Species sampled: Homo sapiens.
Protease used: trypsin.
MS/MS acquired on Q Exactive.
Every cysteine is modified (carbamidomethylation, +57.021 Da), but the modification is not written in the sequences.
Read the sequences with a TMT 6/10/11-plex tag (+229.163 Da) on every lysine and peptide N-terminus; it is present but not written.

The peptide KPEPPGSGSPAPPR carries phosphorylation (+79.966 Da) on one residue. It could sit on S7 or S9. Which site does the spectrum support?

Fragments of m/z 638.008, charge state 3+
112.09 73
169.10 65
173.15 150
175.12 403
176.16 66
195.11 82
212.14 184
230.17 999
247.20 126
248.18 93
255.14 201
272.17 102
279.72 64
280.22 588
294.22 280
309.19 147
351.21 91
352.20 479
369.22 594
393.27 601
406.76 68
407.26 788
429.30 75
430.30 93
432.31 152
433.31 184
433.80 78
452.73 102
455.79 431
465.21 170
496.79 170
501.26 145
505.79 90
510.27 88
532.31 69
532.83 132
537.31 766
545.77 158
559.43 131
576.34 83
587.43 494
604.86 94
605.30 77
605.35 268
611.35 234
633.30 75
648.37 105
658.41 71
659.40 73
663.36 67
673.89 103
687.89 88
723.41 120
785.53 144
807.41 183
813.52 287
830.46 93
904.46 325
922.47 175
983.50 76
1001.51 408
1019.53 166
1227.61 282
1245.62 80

What is seen for b7++ at 576.34 and b8++ at 604.86 fits S9 and does not fit S7. The modification is located at S9, i.e. KPEPPGSGS(ph)PAPPR.

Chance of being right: 99%
Fragment annotation: 175.12 y1 | 272.17 y2 | 369.22 y3 | 537.31 y5 | 587.43 b1 | 294.22 b1++ | 813.52 b3 | 407.26 b3++ | 455.79 b4++ | 532.83 b6++ | 576.34 b7++ | 604.86 b8++ | 255.14 y2-NH3 | 351.21 y3-H2O | 352.20 y3-NH3 | 663.36 y7-H3PO4 | 807.41 y9-H3PO4 | 904.46 y10-H3PO4 | 452.73 y10-H3PO4++ | 1001.51 y11-H3PO4 | 501.26 y11-H3PO4++ | 1227.61 y13-H3PO4 | 687.89 b10-H3PO4++ | 723.41 b11-H3PO4++ | 559.43 a1 | 785.53 a3 | 605.35 p-H3PO4+++ | 169.10 internal-PA | 195.11 internal-PP | 112.09 R-NH3 immonium | 230.17 cleaved tag